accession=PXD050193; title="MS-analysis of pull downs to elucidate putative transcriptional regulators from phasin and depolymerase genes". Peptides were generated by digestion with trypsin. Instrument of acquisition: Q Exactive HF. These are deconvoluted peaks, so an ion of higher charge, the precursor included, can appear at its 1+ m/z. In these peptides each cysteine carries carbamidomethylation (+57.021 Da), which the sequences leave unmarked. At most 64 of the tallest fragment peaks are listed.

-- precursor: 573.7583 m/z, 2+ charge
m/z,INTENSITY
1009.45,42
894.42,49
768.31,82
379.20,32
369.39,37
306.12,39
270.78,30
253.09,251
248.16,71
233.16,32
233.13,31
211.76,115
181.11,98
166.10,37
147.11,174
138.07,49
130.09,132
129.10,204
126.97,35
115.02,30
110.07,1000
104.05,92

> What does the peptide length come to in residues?
10 amino acid residues.

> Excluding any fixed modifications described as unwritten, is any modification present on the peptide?
No, none to report.

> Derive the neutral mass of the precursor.
Neutral mass = 2 × (m/z − 1.00728) = 1145.502 Da.

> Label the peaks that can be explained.
* 147.11 = y1
* 248.16 = y2
* 379.20 = y3
* 894.42 = y8
* 1009.45 = y9
* 253.09 = b2
* 768.31 = b7
* 129.10 = y1-H2O
* 130.09 = y1-NH3
* 306.12 = b3-H2O
* 104.05 = imm. M
* 110.07 = imm. H

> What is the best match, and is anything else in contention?
1. HDATIDDMTK: 99%